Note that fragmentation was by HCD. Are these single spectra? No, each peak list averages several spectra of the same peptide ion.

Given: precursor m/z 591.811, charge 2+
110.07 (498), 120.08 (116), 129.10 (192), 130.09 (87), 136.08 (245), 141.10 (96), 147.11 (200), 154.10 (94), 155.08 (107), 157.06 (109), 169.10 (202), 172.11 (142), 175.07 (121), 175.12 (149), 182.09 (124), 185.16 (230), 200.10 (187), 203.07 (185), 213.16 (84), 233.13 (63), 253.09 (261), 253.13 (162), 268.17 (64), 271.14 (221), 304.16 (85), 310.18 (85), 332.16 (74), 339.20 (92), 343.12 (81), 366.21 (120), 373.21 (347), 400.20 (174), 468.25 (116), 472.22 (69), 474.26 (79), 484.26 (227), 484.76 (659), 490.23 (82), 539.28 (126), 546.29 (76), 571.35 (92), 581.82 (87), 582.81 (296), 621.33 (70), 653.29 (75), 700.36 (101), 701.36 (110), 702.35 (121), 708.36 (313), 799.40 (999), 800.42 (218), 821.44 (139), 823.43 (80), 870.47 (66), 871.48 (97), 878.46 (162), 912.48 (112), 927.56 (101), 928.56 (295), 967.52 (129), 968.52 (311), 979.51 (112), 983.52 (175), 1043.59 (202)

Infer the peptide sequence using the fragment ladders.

The precursor's neutral mass is 1181.607 Da, given m/z 591.811 and charge 2+.

The y series is read from the C-terminus and starts from water plus a proton (19.018):
y1 147.11: +128.09 = K
y2 310.18: +163.07 = Y
y4 468.25: +158.07 = perhaps A + S, or G + T (order unknown)
y5 539.28: +71.03 = A
y6 702.35: +163.07 = Y
y7 799.40: +97.05 = P
y8 912.48: +113.08 = L/I
y9 983.52: +71.04 = A
Last y ion to whole peptide (MH+): 199.09 = perhaps A + Q (order unknown)

Start at 1.007 (a proton) and follow the b series from the N-terminus:
b2 200.10: +199.09 = perhaps A + Q (order unknown)
b3 271.14: +71.04 = A

The steps fix {199.09}ALPYA{158.07}YK, where a mass stands for residues that they leave open. I and L are not distinguished.

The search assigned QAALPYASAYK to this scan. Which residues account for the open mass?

QA weighs 199.096, for the gap of 199.09.
SA weighs 158.069, for the gap of 158.07.
Its calculated mass is 1181.608 Da, and the precursor gives 1181.607.

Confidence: 99%
Identified fragments: 129.10 y1-18 | 130.09 y1-17 | 136.08 imm(Y) | 147.11 y1 | 172.11 a2 | 182.09 b2-18 | 200.10 b2 | 253.13 b3-18 | 271.14 b3 | 310.18 y2 | 332.16 int PYA | 366.21 b4-18 | 400.20 y7^2+ | 468.25 y4 | 490.23 int PYASA | 539.28 y5 | 582.81 precursor-18^2+ | 653.29 int PYASAY | 702.35 y6 | 799.40 y7 | 800.42 y7 isotope | 912.48 y8 | 983.52 y9